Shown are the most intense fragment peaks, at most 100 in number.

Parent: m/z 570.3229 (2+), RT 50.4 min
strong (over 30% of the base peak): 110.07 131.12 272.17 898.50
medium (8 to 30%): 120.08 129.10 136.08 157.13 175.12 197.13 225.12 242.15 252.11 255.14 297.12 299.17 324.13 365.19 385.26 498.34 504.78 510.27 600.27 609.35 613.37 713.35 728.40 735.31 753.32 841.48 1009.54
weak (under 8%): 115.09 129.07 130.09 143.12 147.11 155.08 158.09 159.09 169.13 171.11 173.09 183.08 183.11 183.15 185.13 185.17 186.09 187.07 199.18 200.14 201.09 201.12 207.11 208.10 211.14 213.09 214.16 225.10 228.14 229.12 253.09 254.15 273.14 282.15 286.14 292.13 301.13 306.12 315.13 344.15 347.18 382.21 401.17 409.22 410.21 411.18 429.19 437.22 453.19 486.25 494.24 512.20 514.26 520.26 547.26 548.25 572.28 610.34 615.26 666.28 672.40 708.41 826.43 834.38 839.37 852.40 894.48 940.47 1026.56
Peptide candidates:
  LQGLDDIIPR | very high
Error: -3.0 ppm
Observed mass: 1138.631 Da
Order taken from the database: none
Annotated peaks: 175.12 [y1] | 272.17 [y2] | 385.26 [y3] | 498.34 [y4] | 613.37 [y5] | 728.40 [y6] | 841.48 [y7] | 898.50 [y8] | 1026.56 [y9] | 242.15 [b2] | 299.17 [b3] | 158.09 [y1-NH3] | 255.14 [y2-NH3] | 1009.54 [y9-NH3] | 504.78 [y9-H2O^2+] | 225.12 [b2-NH3] | 282.15 [b3-NH3] | 214.16 [a2] | 286.14 [internal GLD] | 344.15 [internal LDD] | 401.17 [internal GLDD]

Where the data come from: The proteins underwent trypsin digestion. These are HCD spectra.